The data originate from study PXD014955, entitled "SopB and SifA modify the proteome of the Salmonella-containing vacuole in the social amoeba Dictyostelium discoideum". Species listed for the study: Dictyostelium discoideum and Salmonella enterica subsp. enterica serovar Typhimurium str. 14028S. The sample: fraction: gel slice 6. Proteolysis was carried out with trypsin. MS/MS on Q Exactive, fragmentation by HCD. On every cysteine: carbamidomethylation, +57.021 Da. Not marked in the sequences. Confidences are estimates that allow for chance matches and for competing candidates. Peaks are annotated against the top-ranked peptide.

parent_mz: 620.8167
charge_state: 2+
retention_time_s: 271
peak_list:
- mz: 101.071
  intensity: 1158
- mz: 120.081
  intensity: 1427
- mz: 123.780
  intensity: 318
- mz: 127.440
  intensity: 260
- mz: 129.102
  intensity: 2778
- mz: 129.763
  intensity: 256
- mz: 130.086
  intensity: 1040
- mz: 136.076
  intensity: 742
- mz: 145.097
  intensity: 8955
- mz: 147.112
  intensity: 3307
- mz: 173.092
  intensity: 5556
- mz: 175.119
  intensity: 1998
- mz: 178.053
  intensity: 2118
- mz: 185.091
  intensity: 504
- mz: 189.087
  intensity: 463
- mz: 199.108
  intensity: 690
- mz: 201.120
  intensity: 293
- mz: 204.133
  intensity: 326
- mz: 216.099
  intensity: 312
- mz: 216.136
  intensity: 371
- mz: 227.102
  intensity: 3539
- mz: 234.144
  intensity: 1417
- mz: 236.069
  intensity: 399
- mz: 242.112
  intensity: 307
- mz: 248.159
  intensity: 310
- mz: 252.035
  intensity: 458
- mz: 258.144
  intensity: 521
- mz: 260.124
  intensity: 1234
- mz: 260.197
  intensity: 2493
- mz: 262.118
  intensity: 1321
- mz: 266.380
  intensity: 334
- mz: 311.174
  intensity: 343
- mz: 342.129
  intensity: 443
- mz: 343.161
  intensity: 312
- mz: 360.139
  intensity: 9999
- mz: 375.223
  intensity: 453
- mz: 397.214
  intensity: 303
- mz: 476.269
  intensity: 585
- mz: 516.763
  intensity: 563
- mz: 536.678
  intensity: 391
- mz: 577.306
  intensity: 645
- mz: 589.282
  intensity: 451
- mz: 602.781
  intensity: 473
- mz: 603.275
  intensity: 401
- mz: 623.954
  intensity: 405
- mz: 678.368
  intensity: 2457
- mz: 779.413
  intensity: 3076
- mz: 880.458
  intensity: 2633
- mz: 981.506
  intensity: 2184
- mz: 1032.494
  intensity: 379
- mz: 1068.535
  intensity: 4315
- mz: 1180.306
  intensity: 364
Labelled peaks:
147.112	y1 +K
260.197	y2 +L
375.223	y3 +D
476.269	y4 +T
678.368	y6 +TT
779.413	y7 +T
880.458	y8 +T
981.506	y9 +T
1068.535	y10 +S
173.092	b2 +TA
260.124	b3 +S
129.102	y1-H2O
130.086	y1-NH3
242.112	b3-H2O
343.161	b4-H2O
145.097	a2
189.087	int(ST)
Matches:
1. TASTTTTTTDLK - very high
Share of listed intensity explained: 55%
Stretches of unproven order: T1-A2